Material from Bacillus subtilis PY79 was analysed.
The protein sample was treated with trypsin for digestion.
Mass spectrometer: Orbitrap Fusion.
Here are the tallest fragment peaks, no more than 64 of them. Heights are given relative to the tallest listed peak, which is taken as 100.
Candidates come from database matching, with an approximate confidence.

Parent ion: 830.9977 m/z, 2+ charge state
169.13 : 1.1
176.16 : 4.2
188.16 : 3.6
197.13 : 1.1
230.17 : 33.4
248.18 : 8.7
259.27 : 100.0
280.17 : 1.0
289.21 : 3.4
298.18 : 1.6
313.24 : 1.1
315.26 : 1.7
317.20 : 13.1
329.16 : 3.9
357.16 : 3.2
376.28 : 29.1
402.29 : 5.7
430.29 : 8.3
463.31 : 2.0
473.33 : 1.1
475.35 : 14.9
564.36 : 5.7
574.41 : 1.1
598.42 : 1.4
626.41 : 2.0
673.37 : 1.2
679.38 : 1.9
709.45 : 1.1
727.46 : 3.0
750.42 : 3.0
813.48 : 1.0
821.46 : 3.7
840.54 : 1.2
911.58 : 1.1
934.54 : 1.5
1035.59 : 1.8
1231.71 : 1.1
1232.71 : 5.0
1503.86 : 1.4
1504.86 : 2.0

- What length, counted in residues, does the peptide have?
  Its length is 12 residues.

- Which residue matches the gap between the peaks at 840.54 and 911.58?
  Spacing 71.04 -> alanine (A), residue mass 71.04.

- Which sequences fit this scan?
  [+229.1629]-SLPVTLAADTSK[+229.1629]
Probability: 99%

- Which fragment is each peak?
  m/z 230.17: intact tag
m/z 280.17: internal PVT-H2O
m/z 289.21: a1
m/z 298.18: internal PVT
m/z 317.20: b1
m/z 376.28: y1
m/z 402.29: a2
m/z 430.29: b2
m/z 463.31: y2
m/z 564.36: y3
m/z 598.42: a4
m/z 626.41: b4
m/z 679.38: y4
m/z 709.45: b5-H2O
m/z 727.46: b5
m/z 750.42: y5
m/z 821.46: y6
m/z 840.54: b6
m/z 911.58: b7
m/z 934.54: y7
m/z 1035.59: y8
m/z 1231.71: y10

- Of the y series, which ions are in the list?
  y1, y2, y3, y4, y5, y6, y7, y8 and y10.